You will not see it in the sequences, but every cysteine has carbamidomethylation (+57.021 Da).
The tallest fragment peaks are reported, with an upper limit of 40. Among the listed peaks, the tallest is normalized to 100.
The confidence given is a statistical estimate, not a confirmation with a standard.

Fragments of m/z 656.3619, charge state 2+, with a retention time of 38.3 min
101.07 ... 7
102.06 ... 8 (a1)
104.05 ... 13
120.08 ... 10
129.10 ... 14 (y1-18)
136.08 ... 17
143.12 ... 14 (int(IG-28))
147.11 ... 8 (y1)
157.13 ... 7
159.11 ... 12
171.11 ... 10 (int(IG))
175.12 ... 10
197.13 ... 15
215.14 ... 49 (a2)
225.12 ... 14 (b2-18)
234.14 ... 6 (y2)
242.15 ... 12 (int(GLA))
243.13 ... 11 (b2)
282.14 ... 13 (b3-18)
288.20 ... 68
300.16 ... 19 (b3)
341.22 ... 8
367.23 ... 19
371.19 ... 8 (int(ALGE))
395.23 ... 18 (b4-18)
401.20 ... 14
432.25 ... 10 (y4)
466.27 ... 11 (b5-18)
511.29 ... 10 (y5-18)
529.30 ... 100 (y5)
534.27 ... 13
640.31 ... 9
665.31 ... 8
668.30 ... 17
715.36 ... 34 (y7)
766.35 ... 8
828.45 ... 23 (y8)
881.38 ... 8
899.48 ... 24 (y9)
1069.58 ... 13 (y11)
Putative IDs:
1) EIGLALGEPPTSK	0.99
Modified residues: none; Error: +0.8 ppm; Share of listed intensity explained: 62%; Measured neutral mass: 1310.709 Da; Order taken from the database: E1-I2, G7-E8, P10-T11

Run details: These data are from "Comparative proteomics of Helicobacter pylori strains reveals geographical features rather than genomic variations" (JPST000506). Experimental condition: organism: Helicobacter pylori. Peptides were produced with trypsin as the protease.